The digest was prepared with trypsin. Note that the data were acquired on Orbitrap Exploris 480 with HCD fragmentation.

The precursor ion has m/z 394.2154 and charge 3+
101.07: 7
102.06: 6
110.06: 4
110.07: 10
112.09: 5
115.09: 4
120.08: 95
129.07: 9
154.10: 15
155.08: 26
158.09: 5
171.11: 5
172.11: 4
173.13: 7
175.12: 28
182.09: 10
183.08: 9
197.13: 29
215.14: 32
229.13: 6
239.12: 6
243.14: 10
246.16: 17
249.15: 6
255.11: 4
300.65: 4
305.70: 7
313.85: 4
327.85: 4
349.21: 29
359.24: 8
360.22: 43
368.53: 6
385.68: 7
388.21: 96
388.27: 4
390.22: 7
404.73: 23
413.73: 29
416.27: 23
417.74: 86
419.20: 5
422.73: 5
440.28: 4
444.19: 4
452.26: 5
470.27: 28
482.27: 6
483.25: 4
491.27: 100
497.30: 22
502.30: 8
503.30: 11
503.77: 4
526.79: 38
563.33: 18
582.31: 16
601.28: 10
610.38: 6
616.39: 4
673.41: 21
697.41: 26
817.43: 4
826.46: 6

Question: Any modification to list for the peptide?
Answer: No modification to report.

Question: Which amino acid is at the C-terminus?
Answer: Arginine, written R.

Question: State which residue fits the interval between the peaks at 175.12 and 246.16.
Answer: Here the gap is 71.04, a match for alanine (A) with its residue mass of 71.04.

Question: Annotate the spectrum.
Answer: 101.07 a1; 112.09 Imm-R-NH3; 120.08 Imm-F; 158.09 y1-NH3; 171.11 int. GL; 172.11 a2; 175.12 y1; 182.09 b2-H2O; 183.08 b2-NH3; 229.13 y2-NH3; 246.16 y2; 300.65 b5-H2O^2; 327.85 y8^3; 359.24 y3; 360.22 y6^2; 388.21 precursor-H2O^3; 416.27 y4; 417.74 y7^2; 419.20 int. FDR; 444.19 b4-H2O; 482.27 y8-H2O^2; 491.27 y8^2; 503.77 b9^2; 526.79 y9^2; 563.33 y5; 601.28 b5-NH3; 817.43 y7-NH3

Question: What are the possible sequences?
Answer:
1) QAFDRFGLAR	99%